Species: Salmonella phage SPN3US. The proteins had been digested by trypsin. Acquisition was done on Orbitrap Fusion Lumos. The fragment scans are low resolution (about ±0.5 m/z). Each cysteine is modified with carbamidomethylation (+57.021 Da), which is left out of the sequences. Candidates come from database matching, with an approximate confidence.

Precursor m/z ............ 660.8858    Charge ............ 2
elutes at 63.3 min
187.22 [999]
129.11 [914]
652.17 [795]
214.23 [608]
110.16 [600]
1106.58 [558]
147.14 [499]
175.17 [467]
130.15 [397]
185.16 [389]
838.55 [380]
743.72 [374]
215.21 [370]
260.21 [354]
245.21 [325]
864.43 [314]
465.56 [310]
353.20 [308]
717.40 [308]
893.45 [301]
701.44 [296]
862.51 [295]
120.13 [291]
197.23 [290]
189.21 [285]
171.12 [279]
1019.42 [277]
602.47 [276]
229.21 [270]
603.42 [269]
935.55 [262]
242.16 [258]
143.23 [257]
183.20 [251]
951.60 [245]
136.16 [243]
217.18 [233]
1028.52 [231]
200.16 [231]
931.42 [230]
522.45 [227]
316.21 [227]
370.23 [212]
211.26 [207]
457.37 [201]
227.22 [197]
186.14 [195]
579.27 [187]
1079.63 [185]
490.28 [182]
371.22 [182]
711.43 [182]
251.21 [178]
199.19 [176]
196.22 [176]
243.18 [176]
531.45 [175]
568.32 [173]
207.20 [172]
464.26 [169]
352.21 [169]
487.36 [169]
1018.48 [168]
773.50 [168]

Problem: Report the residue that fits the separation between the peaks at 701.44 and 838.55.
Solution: The spacing comes out at 137.11. That corresponds to histidine (H), residue mass 137.06.

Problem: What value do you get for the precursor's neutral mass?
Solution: Computed: 1319.757 Da. Method: (m/z − 1.00728) × 2.

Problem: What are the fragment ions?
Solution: 147.14 = y1, 260.21 = y2, 487.36 = y4, 701.44 = y6, 838.55 = y7, 951.60 = y8, 1079.63 = y9, 242.16 = b2, 370.23 = b3, 129.11 = y1-H2O, 352.21 = b3-H2O, 353.20 = b3-NH3, 931.42 = b8-NH3, 214.23 = a2, 531.45 = b9++ or y9-H2O++, 602.47 = y5 or b5-H2O, 652.17 = p-H2O++, 110.16 = imm H

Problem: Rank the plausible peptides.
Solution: QIQLHVDNILK
ID confidence: confident

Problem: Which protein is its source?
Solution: Uncharacterized protein (SPN3US_0262, G5DF05), residues 86 to 96.